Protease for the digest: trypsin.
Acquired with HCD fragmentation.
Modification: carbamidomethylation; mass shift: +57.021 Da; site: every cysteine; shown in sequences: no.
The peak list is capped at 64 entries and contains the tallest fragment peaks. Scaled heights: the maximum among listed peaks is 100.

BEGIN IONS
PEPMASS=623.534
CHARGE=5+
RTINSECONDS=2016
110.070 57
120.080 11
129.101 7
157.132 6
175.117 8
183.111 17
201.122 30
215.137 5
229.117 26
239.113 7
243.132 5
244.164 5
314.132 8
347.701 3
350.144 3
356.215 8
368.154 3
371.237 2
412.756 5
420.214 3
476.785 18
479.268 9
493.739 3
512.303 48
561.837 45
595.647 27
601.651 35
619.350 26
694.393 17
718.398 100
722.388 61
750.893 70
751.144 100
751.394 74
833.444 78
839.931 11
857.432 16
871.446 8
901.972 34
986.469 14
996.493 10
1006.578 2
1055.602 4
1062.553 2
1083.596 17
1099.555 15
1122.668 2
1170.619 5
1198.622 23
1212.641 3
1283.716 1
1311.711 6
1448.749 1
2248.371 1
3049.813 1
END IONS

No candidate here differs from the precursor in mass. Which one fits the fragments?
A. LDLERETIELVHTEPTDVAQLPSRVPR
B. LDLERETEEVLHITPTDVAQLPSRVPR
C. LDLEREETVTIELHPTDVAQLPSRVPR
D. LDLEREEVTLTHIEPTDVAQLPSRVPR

A, LDLERETIELVHTEPTDVAQLPSRVPR. Matched b and y ions by option: 21 for A, 17 for B, 16 for C and 15 for D.

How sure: strong, 95%
What each peak is: [(175.117, "y1 +R"), (371.237, "y3 +VP"), (356.215, "y6^2 +PSR"), (412.756, "y7^2 +L"), (476.785, "y8^2 +Q"), (512.303, "y9^2 +A"), (1122.668, "y10 +V"), (561.837, "y10^2"), (619.350, "y11^2 +D"), (718.398, "y13^2 +PT"), (479.268, "y13^3"), (833.444, "y15^2 +TE"), (901.972, "y16^2 +H"), (601.651, "y16^3"), (229.117, "b2 +LD"), (857.432, "b7"), (1099.555, "b9 +IE"), (1212.641, "b10 +L"), (1311.711, "b11 +V"), (839.931, "b14^2 +HTE"), (996.493, "b17^2 +PTD"), (694.393, "y6-NH3"), (347.701, "y6-NH3^2"), (1006.578, "y9-NH3"), (1170.619, "y21-H2O^2"), (420.214, "b7-H2O^2"), (201.122, "a2"), (1283.716, "a11"), (215.137, "int(TI)"), (239.113, "int(HT)"), (243.132, "int(LE)"), (314.132, "int(PTD)"), (350.144, "int(HTE-H2O)"), (368.154, "int(HTE)"), (110.070, "Imm-H")]